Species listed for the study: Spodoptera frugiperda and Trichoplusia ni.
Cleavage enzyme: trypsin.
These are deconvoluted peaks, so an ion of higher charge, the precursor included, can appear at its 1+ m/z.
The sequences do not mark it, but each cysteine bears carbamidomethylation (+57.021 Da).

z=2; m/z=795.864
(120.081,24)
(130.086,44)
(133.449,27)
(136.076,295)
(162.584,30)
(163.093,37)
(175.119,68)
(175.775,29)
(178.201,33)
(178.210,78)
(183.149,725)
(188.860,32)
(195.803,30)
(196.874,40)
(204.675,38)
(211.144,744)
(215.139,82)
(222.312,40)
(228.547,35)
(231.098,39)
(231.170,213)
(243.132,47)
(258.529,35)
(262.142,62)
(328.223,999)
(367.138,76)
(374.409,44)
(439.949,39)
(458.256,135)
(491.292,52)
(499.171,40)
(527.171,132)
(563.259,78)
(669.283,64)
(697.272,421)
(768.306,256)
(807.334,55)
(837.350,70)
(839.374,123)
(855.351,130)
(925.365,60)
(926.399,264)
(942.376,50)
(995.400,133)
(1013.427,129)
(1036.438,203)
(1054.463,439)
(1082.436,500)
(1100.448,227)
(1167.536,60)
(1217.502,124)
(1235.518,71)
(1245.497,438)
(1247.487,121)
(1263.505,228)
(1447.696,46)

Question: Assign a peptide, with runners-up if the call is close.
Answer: DNHCGIASSASYPLV
Probability correct: 0.99
Other possibilities: n/a

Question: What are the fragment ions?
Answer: 136.076 = Imm-Y; 183.149 = int. PL-CO; 211.144 = int. PL; 231.170 = y(2); 328.223 = y(3); 367.138 = b(3); 491.292 = y(4); 499.171 = a(4); 527.171 = b(4); 669.283 = a(6); 697.272 = b(6); 768.306 = b(7); 855.351 = b(8); 925.365 = b(9)-NH3; 942.376 = b(9); 995.400 = b(10)-H2O; 1013.427 = b(10); 1082.436 = b(11)-H2O; 1100.448 = b(11); 1235.518 = a(12); 1245.497 = b(12)-H2O; 1263.505 = b(12)

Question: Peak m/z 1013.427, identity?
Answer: The signal at m/z 1013.427 is annotated b(10): the first 10 residues (DNHCGIASSA), charge 1+.